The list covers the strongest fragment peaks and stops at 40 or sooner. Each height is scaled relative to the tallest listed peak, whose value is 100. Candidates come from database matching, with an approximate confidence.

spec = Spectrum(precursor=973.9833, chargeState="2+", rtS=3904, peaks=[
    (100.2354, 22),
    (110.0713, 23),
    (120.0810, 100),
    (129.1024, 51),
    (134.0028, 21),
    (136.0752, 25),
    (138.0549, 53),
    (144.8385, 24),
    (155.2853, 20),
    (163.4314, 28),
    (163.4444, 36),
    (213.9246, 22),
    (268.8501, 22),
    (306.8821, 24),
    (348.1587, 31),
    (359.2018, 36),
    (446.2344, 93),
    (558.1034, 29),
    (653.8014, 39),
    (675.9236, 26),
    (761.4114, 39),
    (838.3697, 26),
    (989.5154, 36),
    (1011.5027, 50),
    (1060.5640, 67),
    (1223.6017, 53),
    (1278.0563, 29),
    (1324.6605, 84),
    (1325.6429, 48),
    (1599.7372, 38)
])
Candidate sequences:
1. ISM[Oxidation]FQTYAEVTTISPSR: high, 90%
Modifications: oxidation on M3; Formula: C85H135N21O29S; Monoisotopic mass: 1945.9455 Da; Mass error: +3.3 ppm; Explained intensity: 47%; Bonds covered: 8 of 16; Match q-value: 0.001; Observed mass: 1945.952 Da; Order taken from the database: I1-M3, F4-Q5, E9-V10, T11-I13, P15-R17
Matched peaks:
- 120.0810: F immonium
- 136.0752: Y immonium
- 348.1587: b3
- 359.2018: y3
- 446.2344: y4
- 761.4114: y7
- 989.5154: y9
- 1060.5640: y10
- 1223.6017: y11
- 1324.6605: y12

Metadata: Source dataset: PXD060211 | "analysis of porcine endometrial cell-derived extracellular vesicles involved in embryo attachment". The analysed material came from Sus scrofa domesticus. Experimental condition: strain: primary endometrial cells; material: extracellular vesicles from cell culture medium; medium: DMEM without fetal bovine serum. Protease used: trypsin. Run on Q Exactive.